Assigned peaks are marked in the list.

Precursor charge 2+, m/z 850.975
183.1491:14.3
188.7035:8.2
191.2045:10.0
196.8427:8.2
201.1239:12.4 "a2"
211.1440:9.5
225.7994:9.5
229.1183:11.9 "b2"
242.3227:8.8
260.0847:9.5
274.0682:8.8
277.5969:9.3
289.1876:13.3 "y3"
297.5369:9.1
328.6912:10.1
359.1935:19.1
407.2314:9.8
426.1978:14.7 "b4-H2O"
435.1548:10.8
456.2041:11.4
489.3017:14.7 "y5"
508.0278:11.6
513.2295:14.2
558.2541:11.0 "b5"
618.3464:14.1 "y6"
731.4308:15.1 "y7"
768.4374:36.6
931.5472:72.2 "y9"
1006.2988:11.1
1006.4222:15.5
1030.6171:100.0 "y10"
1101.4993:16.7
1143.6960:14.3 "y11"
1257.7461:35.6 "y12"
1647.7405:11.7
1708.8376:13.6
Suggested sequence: LDNTNIVSILESLAAK (prob. 99%)
Formula: C74H129N19O26; Intensity explained: 53%; Backbone bonds with an ion: 9 of 15; Protein's organism: Saccharomyces cerevisiae; Measured neutral mass: 1699.935 Da; Order taken from the database: L1-D2, N3-T4, S8-I9, S12-L13, A14-K16

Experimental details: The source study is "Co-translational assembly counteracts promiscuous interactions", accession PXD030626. Sample organism: Saccharomyces cerevisiae. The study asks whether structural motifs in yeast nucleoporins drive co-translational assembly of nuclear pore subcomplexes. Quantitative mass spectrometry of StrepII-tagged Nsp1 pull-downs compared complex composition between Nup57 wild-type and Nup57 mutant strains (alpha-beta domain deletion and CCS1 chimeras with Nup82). The sample: material: affinity pull-down eluate. Peptides were generated by digestion with trypsin. Spectra from Orbitrap Fusion Lumos. The software merged each recognised isotope cluster into one peak at charge 1.